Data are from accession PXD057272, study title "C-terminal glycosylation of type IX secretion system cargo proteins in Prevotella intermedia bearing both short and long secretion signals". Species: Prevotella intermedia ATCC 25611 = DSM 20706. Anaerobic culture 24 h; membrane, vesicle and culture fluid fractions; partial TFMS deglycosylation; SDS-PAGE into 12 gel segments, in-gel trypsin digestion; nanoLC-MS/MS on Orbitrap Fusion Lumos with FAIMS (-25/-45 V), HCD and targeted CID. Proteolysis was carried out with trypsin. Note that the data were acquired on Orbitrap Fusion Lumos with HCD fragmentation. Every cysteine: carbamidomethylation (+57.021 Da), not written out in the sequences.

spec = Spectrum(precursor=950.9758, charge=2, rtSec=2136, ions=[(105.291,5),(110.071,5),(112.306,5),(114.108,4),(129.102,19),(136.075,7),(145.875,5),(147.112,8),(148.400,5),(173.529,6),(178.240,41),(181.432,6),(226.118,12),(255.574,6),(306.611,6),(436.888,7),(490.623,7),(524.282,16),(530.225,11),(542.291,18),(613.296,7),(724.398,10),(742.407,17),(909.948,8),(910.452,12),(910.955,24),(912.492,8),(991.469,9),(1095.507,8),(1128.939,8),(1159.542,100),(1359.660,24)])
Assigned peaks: 147.112 [y1+ +K]; 530.225 [y4+ +M(diox)YG]; 1159.542 [y10+]; 1359.660 [y12+ +TV]; 542.291 [b5+]; 742.407 [b7+ +TV]; 129.102 [y1-H2O+]; 524.282 [b5-H2O+]; 724.398 [b7-H2O+]; 226.118 [int(PAG)]; 136.075 [imm Y]
Likeliest peptide: EGNKITVPAGQYIM(diox)YGK [0.40] or other [0.60]
Neutral mass: 1899.937 Da